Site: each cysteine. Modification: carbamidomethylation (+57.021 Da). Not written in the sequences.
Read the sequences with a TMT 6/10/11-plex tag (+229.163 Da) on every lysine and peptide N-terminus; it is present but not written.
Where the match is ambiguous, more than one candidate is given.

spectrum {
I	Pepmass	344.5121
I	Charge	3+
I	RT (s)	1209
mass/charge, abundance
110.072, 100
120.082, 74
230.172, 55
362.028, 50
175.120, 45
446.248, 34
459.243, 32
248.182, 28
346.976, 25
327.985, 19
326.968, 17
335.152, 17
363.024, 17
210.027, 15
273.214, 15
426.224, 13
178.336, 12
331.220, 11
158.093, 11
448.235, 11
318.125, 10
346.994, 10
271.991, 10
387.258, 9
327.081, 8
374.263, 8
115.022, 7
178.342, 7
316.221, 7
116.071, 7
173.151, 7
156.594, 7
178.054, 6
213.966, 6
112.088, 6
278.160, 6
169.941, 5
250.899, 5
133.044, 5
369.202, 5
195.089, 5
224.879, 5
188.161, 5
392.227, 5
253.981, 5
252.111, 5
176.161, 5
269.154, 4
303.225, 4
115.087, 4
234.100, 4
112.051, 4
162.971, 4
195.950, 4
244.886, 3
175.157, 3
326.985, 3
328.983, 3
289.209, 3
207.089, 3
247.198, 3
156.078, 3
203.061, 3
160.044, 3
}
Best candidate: NDFGGHR
Reliability: 95%
Modifications: only the fixed ones; Calculated monoisotopic mass: 1030.5147 Da; Bond coverage: 5 of 6; Measured neutral mass: 1030.514 Da
Labelled peaks:
  110.07 imm. H
  112.09 imm. R-NH3
  120.08 imm. F
  156.59 y2^2
  158.09 y1-NH3
  175.12 y1
  230.17 cleaved tag
  252.11 int GGH
  316.22 a1
  369.20 y3
  426.22 y4
  459.24 b2

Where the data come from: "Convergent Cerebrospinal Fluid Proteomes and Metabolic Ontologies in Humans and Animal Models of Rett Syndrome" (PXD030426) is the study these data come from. Organisms in this study: Homo sapiens and Rattus norvegicus. Proteolysis was carried out with trypsin. Fragment spectra were generated by HCD and measured on Orbitrap Fusion Lumos.